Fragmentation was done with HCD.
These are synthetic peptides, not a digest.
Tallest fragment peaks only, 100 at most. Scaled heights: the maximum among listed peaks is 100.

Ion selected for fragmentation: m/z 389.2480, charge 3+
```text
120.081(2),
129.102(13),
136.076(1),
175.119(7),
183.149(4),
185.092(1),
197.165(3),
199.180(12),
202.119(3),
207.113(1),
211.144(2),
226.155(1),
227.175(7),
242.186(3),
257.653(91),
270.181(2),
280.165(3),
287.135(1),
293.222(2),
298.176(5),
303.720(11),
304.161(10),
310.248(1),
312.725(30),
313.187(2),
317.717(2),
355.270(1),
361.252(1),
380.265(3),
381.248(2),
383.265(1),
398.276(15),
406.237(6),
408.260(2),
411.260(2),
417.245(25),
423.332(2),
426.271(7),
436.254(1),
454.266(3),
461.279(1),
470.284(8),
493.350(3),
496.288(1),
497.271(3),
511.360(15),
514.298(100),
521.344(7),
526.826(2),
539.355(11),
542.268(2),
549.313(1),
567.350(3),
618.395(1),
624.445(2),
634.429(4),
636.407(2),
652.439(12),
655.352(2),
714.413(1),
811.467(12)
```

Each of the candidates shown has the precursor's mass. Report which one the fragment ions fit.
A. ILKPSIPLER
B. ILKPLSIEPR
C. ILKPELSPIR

It's A: ILKPSIPLER. Counting the matched b and y ions gives 15 for A, 12 for B and 8 for C.

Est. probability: 0.99
What each peak is:
- 175.12: y1
- 183.15: internal IP-CO
- 185.09: internal PS
- 199.18: a2
- 211.14: internal IP
- 226.16: internal KP
- 227.18: b2
- 242.19: internal LK
- 257.65: y4(2+)
- 270.18: b5(2+)
- 280.17: internal PSI-H2O
- 287.14: y2-NH3
- 298.18: internal PSI
- 304.16: y2
- 313.19: internal KPS
- 317.72: b6-H2O(2+)
- 355.27: b3
- 406.24: y7(2+)
- 411.26: internal SIPL
- 417.25: y3
- 426.27: internal LKPS
- 461.28: y8-H2O(2+)
- 470.28: y8(2+)
- 496.29: y4-H2O
- 497.27: y4-NH3
- 511.36: a5
- 514.30: y4
- 521.34: b5-H2O
- 526.83: y9(2+)
- 539.36: b5
- 624.45: a6
- 634.43: b6-H2O
- 652.44: b6
- 714.41: y6
- 811.47: y7